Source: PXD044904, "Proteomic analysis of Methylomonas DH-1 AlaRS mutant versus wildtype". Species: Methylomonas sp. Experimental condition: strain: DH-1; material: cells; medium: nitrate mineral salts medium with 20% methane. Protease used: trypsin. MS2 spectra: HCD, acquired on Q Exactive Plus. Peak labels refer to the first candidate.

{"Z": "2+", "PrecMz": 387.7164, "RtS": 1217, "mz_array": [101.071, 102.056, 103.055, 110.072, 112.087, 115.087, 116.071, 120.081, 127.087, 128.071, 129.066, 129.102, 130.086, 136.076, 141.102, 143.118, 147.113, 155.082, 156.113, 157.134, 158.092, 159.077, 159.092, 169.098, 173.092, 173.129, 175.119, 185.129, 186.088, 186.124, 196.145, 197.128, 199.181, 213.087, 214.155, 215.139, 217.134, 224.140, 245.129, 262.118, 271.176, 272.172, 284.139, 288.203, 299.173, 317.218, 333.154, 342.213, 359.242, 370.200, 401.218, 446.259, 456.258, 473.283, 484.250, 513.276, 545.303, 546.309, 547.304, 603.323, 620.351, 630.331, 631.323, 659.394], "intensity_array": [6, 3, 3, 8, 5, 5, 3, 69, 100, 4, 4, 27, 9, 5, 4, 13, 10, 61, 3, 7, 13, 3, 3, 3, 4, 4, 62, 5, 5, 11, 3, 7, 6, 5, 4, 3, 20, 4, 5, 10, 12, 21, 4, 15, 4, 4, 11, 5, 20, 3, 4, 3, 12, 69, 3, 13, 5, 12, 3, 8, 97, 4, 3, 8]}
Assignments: y1 +R at 175.119; y2 +L at 288.203; y3 +A at 359.242; y4 +N at 473.283; y5 +F at 620.351; b2 +GP at 155.082; y1-NH3 at 158.092; y2-NH3 at 271.176; y3-NH3 at 342.213; y4-NH3 at 456.258; y5-NH3 at 603.323; b3-H2O at 284.139; a2 at 127.087; internal-AL-CO at 157.134; internal-AL at 185.129; internal-NA at 186.088; internal-PF-CO at 217.134; internal-PF at 245.129; internal-FN at 262.118; internal-NAL at 299.173; internal-FNA at 333.154; imm. R-NH3 at 112.087; imm. F at 120.081
Putative IDs:
  GPFNALR, 0.99
Modifications: none | Calculated monoisotopic mass: 773.4184 Da | Mass error: -0.2 ppm | Explained intensity: 71% | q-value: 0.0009 | Neutral mass: 773.418 Da | Stretches of unproven order: G1-P2